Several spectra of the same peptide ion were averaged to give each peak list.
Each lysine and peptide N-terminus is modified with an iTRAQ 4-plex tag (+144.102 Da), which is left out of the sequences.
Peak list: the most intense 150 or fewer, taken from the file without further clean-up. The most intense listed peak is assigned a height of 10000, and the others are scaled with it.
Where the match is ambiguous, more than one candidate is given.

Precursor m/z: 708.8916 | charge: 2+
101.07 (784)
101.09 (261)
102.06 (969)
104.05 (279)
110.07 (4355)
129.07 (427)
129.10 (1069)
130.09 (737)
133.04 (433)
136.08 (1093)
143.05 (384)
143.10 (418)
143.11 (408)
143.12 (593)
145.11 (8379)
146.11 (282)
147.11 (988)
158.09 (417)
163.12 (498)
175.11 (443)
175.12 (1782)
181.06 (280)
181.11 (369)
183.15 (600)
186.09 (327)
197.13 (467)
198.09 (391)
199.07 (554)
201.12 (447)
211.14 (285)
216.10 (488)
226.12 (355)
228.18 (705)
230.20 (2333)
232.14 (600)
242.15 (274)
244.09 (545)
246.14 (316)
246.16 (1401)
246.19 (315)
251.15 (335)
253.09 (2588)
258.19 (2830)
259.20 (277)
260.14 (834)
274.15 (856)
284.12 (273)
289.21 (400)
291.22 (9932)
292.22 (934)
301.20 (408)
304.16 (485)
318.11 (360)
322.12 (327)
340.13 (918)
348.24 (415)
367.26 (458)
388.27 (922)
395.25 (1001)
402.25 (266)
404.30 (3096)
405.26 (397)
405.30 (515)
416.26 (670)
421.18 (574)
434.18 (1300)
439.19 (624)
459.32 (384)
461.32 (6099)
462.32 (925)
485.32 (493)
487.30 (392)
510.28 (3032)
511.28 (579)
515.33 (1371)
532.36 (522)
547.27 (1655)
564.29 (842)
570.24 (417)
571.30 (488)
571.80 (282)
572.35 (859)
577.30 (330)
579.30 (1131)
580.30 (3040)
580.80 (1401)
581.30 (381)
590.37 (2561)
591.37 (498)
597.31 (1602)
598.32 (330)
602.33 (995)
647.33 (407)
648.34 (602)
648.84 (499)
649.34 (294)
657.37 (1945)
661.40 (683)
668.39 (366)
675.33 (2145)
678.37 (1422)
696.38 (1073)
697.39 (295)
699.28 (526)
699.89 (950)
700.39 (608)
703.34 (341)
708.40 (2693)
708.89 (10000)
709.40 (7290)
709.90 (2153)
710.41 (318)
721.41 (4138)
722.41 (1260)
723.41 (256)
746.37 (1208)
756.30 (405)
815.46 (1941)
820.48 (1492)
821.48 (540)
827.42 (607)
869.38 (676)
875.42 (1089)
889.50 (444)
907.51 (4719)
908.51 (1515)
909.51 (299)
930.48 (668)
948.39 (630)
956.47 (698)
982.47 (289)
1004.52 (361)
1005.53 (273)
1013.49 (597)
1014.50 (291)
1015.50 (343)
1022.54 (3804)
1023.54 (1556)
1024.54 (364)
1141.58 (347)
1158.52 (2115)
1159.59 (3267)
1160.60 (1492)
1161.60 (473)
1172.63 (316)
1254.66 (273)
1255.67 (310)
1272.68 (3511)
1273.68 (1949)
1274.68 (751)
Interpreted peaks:
291.22 y1
404.30 y2
461.32 y3
590.37 y4
721.41 y5
820.48 y6
907.51 y7
1022.54 y8
1159.59 y9
580.30 y9++
258.19 b1
395.25 b2
510.28 b3
597.31 b4
696.38 b5
827.42 b6
956.47 b7
1013.49 b8
572.35 y4-H2O
889.50 y7-H2O
1004.52 y8-H2O
1141.58 y9-H2O
571.30 y9-H2O++
579.30 b4-H2O
678.37 b5-H2O
230.20 a1
367.26 a2
668.39 a5
699.89 precursor-H2O++
708.89 precursor++
253.09 int(HD)
318.11 int(MEG)
322.12 int(HDS-H2O)
340.13 int(HDS)
439.19 int(HDSV)
102.06 Imm-E
104.05 Imm-M
110.07 Imm-H
145.11 cleaved tag
146.11 cleaved tag M+1
259.20 b1 M+1
292.22 y1 M+1
405.30 y2 M+1
462.32 y3 M+1
511.28 b3 M+1
571.80 y9-H2O++ M+1
580.80 y9++ M+1
581.30 y9++ M+2
591.37 y4 M+1
598.32 b4 M+1
697.39 b5 M+1
700.39 precursor-H2O++ M+1
709.40 precursor++ M+1
709.90 precursor++ M+2
710.41 precursor++ M+3
722.41 y5 M+1
723.41 y5 M+2
821.48 y6 M+1
908.51 y7 M+1
909.51 y7 M+2
1005.53 y8-H2O M+1
1014.50 b8 M+1
1015.50 b8 M+2
1023.54 y8 M+1
1024.54 y8 M+2
1160.60 y9 M+1
1161.60 y9 M+2
What it could be: {"IHDSVMEGLK": "almost certain, 99%"}
Mods: only the fixed ones; Calculated mass: 1415.7686 Da; Cleavages seen: 9 of 9

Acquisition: Source species: Plasmodium falciparum. These are HCD spectra.